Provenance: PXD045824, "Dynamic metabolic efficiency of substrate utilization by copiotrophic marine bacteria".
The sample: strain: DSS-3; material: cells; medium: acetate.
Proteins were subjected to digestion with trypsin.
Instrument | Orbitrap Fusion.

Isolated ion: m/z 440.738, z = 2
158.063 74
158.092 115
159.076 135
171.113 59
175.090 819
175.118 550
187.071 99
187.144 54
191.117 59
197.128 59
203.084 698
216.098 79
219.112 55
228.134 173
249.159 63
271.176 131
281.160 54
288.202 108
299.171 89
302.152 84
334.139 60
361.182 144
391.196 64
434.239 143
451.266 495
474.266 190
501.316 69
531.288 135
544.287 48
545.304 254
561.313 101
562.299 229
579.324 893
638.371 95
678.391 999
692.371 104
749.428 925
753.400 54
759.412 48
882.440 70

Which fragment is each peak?
158.092 -> y1-NH3, 171.113 -> int. AV, 175.090 -> a2, 175.118 -> y1, 203.084 -> b2, 228.134 -> int. VQ, 271.176 -> y2-NH3, 288.202 -> y2, 299.171 -> int. AVQ, 302.152 -> b3, 391.196 -> int. VQY, 434.239 -> y3-NH3, 451.266 -> y3, 561.313 -> y4-H2O, 562.299 -> y4-NH3, 579.324 -> y4, 678.391 -> y5, 749.428 -> y6

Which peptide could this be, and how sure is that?
MAVQYLR
P(correct): 99%

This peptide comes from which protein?
Poly(3-hydroxyalkanoate) polymerase (phaC, Q5LTW8, Ruegeria pomeroyi), residues 446 to 452.

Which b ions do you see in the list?
b2 and b3.